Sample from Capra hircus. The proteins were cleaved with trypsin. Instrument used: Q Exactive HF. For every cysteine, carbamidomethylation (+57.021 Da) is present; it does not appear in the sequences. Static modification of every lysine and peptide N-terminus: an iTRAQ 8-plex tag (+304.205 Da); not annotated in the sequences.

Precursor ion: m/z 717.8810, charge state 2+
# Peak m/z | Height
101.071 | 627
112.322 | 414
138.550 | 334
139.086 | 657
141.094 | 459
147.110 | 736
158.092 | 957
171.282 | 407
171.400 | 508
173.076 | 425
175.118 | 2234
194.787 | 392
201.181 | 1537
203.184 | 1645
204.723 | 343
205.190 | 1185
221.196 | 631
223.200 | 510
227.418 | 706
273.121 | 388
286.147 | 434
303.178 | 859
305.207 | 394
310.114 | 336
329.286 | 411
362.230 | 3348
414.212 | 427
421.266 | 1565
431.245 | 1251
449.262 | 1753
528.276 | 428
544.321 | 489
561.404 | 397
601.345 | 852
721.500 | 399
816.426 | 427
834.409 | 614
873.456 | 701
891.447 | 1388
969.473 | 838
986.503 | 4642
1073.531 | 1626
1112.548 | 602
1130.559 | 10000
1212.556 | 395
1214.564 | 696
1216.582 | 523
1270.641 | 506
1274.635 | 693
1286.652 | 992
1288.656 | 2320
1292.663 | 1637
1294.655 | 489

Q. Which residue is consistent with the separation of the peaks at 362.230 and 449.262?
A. The observed gap, 87.032, agrees with the residue mass of serine (S), 87.032.

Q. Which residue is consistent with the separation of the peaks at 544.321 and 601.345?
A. That is a gap of 57.024, so it matches glycine (G) (residue mass 57.021).

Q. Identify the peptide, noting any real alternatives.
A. GSP[+15.9949]GSQGLQGAR, very likely, 90%

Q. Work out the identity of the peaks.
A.
  101.071 immonium Q
  158.092 y1-NH3
  175.118 y1
  273.121 internal-GSQ
  286.147 y3-NH3
  303.178 y3
  362.230 b1
  414.212 y4-NH3
  421.266 a2
  431.245 y4
  449.262 b2
  544.321 y5
  601.345 y6
  816.426 y8
  834.409 b6
  873.456 y9
  891.447 b7
  969.473 y10-NH3
  986.503 y10
  1073.531 y11

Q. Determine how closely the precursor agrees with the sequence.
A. That is an error of -3.8 ppm, since the calculated m/z is 717.8838.

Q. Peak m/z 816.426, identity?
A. m/z 816.426: y8, the last 8 residues (SQGLQGAR), charge 1+.

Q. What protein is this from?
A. Collagen type II alpha 1 chain (A0A8C2N9J3), residues 708 to 719 (other genes whose proteins hold it: 2).